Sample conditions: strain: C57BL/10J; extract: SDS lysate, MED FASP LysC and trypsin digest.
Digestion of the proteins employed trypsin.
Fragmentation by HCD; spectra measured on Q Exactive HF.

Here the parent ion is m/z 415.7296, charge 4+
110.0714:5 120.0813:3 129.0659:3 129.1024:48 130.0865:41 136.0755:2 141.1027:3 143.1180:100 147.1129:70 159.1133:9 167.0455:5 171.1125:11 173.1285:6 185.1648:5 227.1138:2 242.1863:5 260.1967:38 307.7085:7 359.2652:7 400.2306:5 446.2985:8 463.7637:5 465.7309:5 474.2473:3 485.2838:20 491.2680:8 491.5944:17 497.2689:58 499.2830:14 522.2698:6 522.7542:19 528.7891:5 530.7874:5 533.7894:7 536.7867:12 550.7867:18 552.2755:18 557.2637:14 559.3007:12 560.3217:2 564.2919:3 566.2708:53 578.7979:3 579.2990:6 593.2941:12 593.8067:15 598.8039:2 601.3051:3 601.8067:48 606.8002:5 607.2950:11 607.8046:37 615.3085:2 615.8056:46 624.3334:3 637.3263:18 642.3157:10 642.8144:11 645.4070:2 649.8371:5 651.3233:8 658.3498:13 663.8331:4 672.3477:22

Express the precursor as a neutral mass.
1658.889 Da, found by subtracting 1.00728 from the m/z and multiplying the difference by 4.

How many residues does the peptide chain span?
Peptide length = 16 residues.

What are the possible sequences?
  GLSRVERAGACNSVIK (high)

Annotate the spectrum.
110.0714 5 n/a
120.0813 3 n/a
129.0659 3 AG internal
129.1024 48 y1-18
130.0865 41 y1-17
136.0755 2 n/a
141.1027 3 n/a
143.1180 100 a2
147.1129 70 y1
159.1133 9 n/a
167.0455 5 n/a
171.1125 11 b2
173.1285 6 n/a
185.1648 5 n/a
227.1138 2 n/a
242.1863 5 y2-18
260.1967 38 y2
307.7085 7 n/a
359.2652 7 y3
400.2306 5 n/a
446.2985 8 y4
463.7637 5 b9^2+
465.7309 5 n/a
474.2473 3 n/a
485.2838 20 n/a
491.2680 8 n/a
491.5944 17 n/a
497.2689 58 y14^3+
499.2830 14 b10^2+
522.2698 6 n/a
522.7542 19 n/a
528.7891 5 n/a
530.7874 5 n/a
533.7894 7 n/a
536.7867 12 n/a
550.7867 18 b11^2+
552.2755 18 n/a
557.2637 14 n/a
559.3007 12 n/a
560.3217 2 n/a
564.2919 3 n/a
566.2708 53 n/a
578.7979 3 n/a
579.2990 6 n/a
593.2941 12 n/a
593.8067 15 n/a
598.8039 2 b12-18^2+
601.3051 3 n/a
601.8067 48 n/a
606.8002 5 n/a
607.2950 11 n/a
607.8046 37 b12^2+
615.3085 2 n/a
615.8056 46 n/a
624.3334 3 n/a
637.3263 18 n/a
642.3157 10 b13-18^2+
642.8144 11 b13-17^2+
645.4070 2 n/a
649.8371 5 n/a
651.3233 8 b13^2+
658.3498 13 n/a
663.8331 4 n/a
672.3477 22 n/a

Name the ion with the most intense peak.
m/z 143.1180, ion a2, the first 2 residues (GL), charge 1+, minus CO.